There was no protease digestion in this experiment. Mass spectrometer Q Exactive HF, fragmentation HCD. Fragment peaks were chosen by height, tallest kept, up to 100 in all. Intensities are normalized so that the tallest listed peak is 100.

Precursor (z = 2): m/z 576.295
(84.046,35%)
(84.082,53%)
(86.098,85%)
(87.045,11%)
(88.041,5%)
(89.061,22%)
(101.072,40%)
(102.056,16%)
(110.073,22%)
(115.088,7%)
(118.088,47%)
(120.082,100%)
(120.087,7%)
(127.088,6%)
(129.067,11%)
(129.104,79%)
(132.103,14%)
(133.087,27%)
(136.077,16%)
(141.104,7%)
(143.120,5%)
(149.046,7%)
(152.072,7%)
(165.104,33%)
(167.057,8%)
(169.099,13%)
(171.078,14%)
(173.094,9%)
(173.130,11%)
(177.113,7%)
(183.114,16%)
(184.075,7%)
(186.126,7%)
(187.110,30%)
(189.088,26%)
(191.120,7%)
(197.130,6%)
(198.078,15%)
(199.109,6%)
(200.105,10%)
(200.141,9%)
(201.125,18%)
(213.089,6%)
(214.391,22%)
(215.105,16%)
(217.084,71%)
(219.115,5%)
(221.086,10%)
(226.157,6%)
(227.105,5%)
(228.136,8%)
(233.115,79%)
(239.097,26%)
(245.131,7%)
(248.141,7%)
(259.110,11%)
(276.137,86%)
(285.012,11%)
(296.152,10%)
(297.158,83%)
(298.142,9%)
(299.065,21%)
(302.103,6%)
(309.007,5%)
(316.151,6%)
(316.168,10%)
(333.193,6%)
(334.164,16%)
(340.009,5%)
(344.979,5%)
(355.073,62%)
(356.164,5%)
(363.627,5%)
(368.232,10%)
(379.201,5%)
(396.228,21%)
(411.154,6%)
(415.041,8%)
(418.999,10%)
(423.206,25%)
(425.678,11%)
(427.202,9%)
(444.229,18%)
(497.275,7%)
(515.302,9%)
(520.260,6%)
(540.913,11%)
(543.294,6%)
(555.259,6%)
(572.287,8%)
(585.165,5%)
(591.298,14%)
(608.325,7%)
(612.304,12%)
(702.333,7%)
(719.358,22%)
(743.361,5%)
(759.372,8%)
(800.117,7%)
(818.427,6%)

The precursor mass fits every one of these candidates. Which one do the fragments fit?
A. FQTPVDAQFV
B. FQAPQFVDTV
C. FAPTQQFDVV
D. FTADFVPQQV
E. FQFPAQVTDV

E fits best.

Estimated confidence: confident
Identified fragments:
120.082: imm(F)
276.137: b2
297.158: int(PAQ)
233.115: y2
118.088: y1
101.072: imm(Q)
84.046: imm(Q-NH3)
423.206: b3
719.358: b6
396.228: int(PAQV)
444.229: int(QFPA)
334.164: y3
215.105: y2-H2O
591.298: b5
612.304: int(PAQVTD)
259.110: b2-NH3
316.168: int(FPA)
702.333: b6-NH3
248.141: a2
497.275: int(PAQVT)
818.427: b7
520.260: b4
316.151: y3-H2O
88.041: imm(D)